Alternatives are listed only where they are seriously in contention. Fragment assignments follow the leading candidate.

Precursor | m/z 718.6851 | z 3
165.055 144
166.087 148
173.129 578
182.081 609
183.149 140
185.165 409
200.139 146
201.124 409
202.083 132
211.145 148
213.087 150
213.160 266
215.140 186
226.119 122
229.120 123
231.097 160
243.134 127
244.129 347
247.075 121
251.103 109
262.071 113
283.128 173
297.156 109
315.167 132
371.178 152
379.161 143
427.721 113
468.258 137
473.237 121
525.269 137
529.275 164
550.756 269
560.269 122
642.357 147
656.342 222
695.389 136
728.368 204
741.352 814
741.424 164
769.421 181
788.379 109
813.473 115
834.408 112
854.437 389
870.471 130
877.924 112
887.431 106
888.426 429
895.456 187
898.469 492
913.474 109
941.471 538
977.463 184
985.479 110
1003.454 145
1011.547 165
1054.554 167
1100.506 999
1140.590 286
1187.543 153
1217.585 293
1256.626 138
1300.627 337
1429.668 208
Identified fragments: a2 (173.129); y1 (182.081); b2 (201.124); int PD (213.087); int IT (215.140); int DI (229.120); int EI (243.134); int DK (244.129); int MD (247.075); y2-H2O (251.103); y6^2 (371.178); y3-H2O (379.161); y7^2 (427.721); int PDVR (468.258); int TDKQ (473.237); y4 (525.269); y9^2 (550.756); y6 (741.352); y7 (854.437); b9 (941.471); y17^2 (977.463); b10 (1054.554); y9 (1100.506); b12 (1300.627); y12 (1429.668)
Plausible peptides:
1. ISPDVRGSEIMDITDKQSY (confidence 90%)
Calculated mass: 2153.0310 Da | Precursor mass error: +1.1 ppm | Share of listed intensity explained: 52% | Cleavages seen: 8 of 18 | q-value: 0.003 | Organism: Caenorhabditis elegans | Order taken from the database: I1-S2, P3-G7, S8-E9, M11-D12, T14-D15, K16-S18

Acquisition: Sample species: Caenorhabditis elegans. Meiotic nuclei isolated from young adults; anti-HA immunoprecipitation of SYP-4::HA, SDS-PAGE, in-gel trypsin or chymotrypsin digestion; nanoLC C18 (HSS T3) coupled to Orbitrap Fusion Lumos, positive mode, data-dependent MS/MS; Mascot search with phospho (STY). Proteolysis was carried out with chymotrypsin.